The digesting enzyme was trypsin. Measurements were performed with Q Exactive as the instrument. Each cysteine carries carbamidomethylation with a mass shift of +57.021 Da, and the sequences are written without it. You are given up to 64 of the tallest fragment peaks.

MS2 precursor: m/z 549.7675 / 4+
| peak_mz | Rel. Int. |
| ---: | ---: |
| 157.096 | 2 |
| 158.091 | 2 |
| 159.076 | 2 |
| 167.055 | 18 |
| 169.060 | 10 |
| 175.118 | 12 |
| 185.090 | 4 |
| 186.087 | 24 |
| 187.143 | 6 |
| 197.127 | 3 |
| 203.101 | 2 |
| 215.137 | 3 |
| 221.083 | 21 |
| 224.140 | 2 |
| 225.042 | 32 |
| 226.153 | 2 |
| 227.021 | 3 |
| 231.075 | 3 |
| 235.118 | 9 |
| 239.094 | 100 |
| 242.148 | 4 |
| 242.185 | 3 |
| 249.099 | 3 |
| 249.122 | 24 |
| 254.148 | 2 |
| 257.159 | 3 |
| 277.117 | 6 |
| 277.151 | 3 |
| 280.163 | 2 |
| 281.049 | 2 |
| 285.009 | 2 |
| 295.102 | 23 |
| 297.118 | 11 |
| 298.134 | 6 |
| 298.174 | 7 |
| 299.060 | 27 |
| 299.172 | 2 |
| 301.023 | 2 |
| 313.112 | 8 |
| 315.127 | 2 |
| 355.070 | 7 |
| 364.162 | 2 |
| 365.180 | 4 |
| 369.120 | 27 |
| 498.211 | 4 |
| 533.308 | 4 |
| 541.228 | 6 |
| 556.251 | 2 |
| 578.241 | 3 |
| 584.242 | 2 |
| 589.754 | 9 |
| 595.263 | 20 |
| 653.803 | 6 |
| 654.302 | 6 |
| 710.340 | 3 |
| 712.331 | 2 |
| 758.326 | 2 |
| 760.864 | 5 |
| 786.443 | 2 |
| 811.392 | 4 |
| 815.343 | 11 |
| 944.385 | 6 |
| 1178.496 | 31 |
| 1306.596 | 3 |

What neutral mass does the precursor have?
2195.041 Da, obtained as 4 × (m/z − 1.00728).

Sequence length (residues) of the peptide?
Residue count: 18.

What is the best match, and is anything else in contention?
FEGQLTTIKPHEGYPCYR, probability 99%

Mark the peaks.
158.091  y1-NH3
175.118  y1
249.122  a2
277.117  b2
297.118  internal EGQ-H2O
298.134  y4^2
299.172  internal GQL
315.127  internal EGQ
364.162  internal PHE
498.211  y3
541.228  y8^2
578.241  y4-NH3
584.242  internal PHEGY
589.754  y9^2
595.263  y4
653.803  y10^2
654.302  y10^2 isotope
710.340  y11^2
758.326  y5
760.864  y12^2
811.392  y13^2
815.343  y6
944.385  y7
1178.496  y9
1306.596  y10

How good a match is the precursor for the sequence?
The theoretical value, m/z 549.7690, yields a relative error of -2.8 ppm.

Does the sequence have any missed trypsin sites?
It has none.